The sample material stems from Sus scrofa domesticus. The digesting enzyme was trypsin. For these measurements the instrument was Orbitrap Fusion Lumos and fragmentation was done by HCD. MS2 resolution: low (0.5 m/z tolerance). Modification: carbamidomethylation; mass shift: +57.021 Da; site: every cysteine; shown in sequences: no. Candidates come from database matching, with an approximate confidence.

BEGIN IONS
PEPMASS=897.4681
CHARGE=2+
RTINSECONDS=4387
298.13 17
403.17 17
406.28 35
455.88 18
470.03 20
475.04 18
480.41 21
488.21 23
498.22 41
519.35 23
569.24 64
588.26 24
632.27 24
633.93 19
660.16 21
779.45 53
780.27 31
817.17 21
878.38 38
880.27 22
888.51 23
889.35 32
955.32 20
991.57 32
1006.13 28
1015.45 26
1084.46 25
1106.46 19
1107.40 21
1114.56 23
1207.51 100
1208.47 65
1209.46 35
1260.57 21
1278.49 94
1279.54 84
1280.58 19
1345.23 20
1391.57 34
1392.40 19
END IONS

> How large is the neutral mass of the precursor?
A neutral mass of 1792.922 Da follows from (m/z − 1.00728) × 2.

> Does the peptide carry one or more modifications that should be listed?
No modification to report.

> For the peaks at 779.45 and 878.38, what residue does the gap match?
It works out to 98.93, which fits valine (V) (residue mass 99.07).

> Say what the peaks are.
y4 406.28 | y5 +I 519.35 | y6 +L 632.27 | y7 +F 779.45 | y8 +V 878.38 | y9 +L 991.57 | y10 +D 1106.46 | y11 +T 1207.51 | y12 +A 1278.49 | y13 +L 1391.57 | b6 403.17 | b12 1015.45 | y12-18 1260.57 | b5-18 298.13 | b7-18 498.22 | b8-18 569.24 | a7 488.21 | precursor-18(2+) 888.51 | precursor-17(2+) 889.35 | y7 M+1 780.27 | y11 M+1 1208.47 | y12 M+1 1279.54 | y13 M+1 1392.40

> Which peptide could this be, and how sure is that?
SGGGGSLATDLVFLIDGSK
Assignment confidence: very strong
Competing matches: n/a

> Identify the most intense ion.
The peak at m/z 1207.51 is y11: the last 11 residues (TDLVFLIDGSK), charge 1+.